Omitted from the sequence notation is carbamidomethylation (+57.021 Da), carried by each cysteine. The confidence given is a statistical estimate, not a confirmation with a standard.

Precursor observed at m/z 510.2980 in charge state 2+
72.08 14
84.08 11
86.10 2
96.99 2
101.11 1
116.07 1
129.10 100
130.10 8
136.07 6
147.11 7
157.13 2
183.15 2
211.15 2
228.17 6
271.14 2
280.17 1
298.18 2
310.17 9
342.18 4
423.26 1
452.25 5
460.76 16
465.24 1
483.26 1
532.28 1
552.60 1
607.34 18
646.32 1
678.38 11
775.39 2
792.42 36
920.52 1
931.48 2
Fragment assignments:
- y1-18, 129.10
- y7, 792.42
- y5, 607.34
- y8^2, 460.76
- immonium V, 72.08
- immonium K-17, 84.08
- y6, 678.38
- y2, 310.17
- y1, 147.11
- b2, 228.17
- immonium Y, 136.07
- y8-17^2, 452.25
- b2-17, 211.15
- y7-17, 775.39
- immonium L/I, 86.10
- int. PSL, 298.18
- int. PSL-18, 280.17
- y8, 920.52
- y3, 423.26
- immonium K, 101.11
Leading candidate: VKNAPSLYK - firm
Formula: C47H78N12O13 | Theoretical neutral mass: 1018.5811 Da | Error: +0.3 ppm | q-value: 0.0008 | Neutral mass: 1018.581 Da

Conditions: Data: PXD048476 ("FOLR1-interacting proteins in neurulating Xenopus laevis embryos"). The biological material was derived from Xenopus laevis. Stage 16 embryo lysates; FOLR1 immunoprecipitation with cross-linked protein G beads; short SDS-PAGE run; in-gel trypsin digestion; nanoLC C18 separation on Q Exactive Plus; top 15 HCD data-dependent acquisition; X! Tandem search. Proteolysis: trypsin.